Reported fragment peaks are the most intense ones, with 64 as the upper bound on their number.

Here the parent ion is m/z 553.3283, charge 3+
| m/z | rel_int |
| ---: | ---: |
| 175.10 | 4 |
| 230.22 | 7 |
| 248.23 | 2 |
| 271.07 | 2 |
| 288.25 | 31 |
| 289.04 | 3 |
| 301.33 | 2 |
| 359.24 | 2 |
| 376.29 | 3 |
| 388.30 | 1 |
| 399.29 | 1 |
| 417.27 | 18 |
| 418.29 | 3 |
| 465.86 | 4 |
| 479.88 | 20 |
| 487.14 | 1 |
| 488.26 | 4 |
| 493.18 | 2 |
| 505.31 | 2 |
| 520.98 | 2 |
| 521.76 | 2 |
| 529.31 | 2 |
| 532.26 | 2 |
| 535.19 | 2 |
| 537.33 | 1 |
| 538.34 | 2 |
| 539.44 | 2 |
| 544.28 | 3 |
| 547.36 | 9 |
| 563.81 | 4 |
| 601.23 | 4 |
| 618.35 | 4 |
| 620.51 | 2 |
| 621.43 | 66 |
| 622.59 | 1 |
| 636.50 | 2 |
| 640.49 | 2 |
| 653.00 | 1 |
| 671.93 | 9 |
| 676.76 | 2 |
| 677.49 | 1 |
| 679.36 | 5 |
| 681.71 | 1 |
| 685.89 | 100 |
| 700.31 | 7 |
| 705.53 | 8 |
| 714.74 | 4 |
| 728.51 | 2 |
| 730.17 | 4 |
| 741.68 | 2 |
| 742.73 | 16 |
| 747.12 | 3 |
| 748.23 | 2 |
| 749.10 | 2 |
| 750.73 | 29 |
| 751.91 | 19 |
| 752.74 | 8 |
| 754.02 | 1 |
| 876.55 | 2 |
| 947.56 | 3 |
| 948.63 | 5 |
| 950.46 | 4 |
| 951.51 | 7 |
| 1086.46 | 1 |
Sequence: [+229.1629]-ASVNK[+229.1629]PADELR (99%)
PTMs: a TMT 6/10/11-plex tag on the N-terminus and a TMT 6/10/11-plex tag on K5 | Calculated monoisotopic mass: 1656.9565 Da | Mass error: +4.0 ppm | Share of listed intensity explained: 61% | Bond coverage: 7 of 10 | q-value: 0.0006 | Protein match: Cilia- and flagella-associated protein 44 (PAPYR_294, A0ABQ8UVC0) | Taxon: Paratrimastix pyriformis | Observed mass: 1656.963 Da
Ions assigned: y1 175.10; y2 288.25; y3 417.27; y3 M+1 418.29; b5^2 479.88; y7^2 529.31; y4 532.26; precursor-H2O^3 547.36; b7^2 563.81; b4 601.23; b8^2 621.43; y10^2 679.36; b9^2 685.89; y6 700.31; b10^2 742.73

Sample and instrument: The sample comes from Paratrimastix pyriformis. The sample: material: cells; tmt channels: differential centrifugation subcellular fractions (LOPIT). enzyme=trypsin. Tandem mass spectra were obtained on Orbitrap Fusion by means of CID fragmentation. Low-resolution MS/MS; allow 0.5 m/z on fragment masses.